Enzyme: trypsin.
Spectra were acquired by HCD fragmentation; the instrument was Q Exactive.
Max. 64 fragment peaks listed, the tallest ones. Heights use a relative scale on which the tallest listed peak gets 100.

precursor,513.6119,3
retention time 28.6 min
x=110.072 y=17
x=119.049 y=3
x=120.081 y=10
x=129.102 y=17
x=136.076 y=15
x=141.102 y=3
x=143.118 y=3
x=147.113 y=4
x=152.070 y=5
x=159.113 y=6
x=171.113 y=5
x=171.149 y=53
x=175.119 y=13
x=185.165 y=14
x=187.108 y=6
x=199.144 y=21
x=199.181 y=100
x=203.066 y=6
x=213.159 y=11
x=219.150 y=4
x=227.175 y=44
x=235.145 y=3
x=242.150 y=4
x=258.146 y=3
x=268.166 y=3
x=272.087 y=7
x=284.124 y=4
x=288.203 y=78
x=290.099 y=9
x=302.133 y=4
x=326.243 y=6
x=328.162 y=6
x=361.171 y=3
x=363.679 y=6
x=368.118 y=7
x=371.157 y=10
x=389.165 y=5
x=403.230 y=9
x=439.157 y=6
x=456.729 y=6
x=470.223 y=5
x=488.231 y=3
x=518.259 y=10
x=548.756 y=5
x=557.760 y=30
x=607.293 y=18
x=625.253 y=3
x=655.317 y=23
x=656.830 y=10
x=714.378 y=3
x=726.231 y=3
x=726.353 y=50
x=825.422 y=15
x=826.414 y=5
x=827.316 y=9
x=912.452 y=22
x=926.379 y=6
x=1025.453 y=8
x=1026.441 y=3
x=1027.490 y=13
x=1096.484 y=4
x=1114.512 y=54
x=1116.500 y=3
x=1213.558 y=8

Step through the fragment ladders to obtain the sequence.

Taking the precursor at m/z 513.6119 with its charge of 3+, we get a neutral mass of 1537.814 Da.

For the y series, read from the C-terminus and start from water plus a proton (19.018):
y1 175.119: +156.101 = R
y2 288.203: +113.084 = L/I
y3 403.230: +115.027 = D
y4 518.259: +115.029 = D
y5 655.317: +137.058 = H
y6 726.353: +71.036 = A
y7 825.422: +99.069 = V
y8 912.452: +87.030 = S
y9 1027.490: +115.038 = D
y10 1114.512: +87.022 = S
Step from the last y ion to MH+: 424.31 = an unread stretch

Reading the b ions from the N-terminus, with a proton (1.007) as the start:
b2 227.175: +226.168 = a mass that would fit L/I + L/I
b3 326.243: +99.068 = V

Joining the ladders at b 326.243 and y 1114.512: 99.07 = V

That gives <gap 226.168>VVSDSVAHDDLR; these steps do not settle the rest. Leu and Ile weigh the same, so both are written L.

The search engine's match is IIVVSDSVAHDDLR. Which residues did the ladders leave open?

Gap 226.168 -> II (226.168)
Peptide mass: 1537.810 Da (calculated).

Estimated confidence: near certain, 99%
Peak assignments: immonium H (110.07) | int. VA-CO (143.12) | int. VS-CO (159.11) | int. VA (171.11) | int. VV-CO (171.15) | y1+ (175.12) | int. IV-CO (185.17) | int. VS (187.11) | int. VV (199.14) | a2+ (199.18) | int. SD (203.07) | int. IV (213.16) | b2+ (227.18) | int. SVA (258.15) | int. SDS-H2O (272.09) | int. VSD-H2O (284.12) | y2+ (288.20) | int. SDS (290.10) | int. VSD (302.13) | b3+ (326.24) | y5++ (328.16) | y6++ (363.68) | int. HDD (368.12) | int. VSDS (389.17) | y3+ (403.23) | int. AHDD (439.16) | y8++ (456.73) | y4+ (518.26) | y10-H2O++ (548.76) | y10++ (557.76) | y11++ (607.29) | y5+ (655.32) | y12++ (656.83) | y6+ (726.35) | y7+ (825.42) | y8+ (912.45) | y9+ (1027.49) | y10+ (1114.51)